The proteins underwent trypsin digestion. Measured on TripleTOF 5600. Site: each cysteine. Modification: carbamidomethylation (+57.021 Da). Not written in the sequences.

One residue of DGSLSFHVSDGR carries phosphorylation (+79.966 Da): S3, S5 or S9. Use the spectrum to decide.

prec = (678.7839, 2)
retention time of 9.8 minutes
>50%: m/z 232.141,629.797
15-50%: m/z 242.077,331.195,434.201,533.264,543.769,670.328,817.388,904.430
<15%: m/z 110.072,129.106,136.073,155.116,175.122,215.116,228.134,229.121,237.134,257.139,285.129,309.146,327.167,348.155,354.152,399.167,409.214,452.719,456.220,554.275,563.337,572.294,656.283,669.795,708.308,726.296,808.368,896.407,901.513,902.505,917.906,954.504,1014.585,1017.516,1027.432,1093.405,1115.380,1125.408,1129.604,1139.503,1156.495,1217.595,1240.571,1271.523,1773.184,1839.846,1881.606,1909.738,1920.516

Judged by y8 2+ at 452.719, y8 at 904.430 and y9 at 1017.516, the fit is to S3 and not to S5. Localization to S3 is in line with y5 at 533.264, y6 at 670.328 and y8 at 904.430; localization to S9 is not. The modification is on S3: DGS[Phospho]LSFHVSDGR.

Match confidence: 0.99
Interpreted peaks: 110.07 = H immonium; 175.12 = y1; 215.12 = y2-NH3; 232.14 = y2; 237.13 = int(HV); 242.08 = b3-H3PO4; 434.20 = y4; 452.72 = y8 2+; 533.26 = y5; 543.77 = y10-H3PO4 2+; 629.80 = precursor-H3PO4 2+; 670.33 = y6; 817.39 = y7; 904.43 = y8; 1017.52 = y9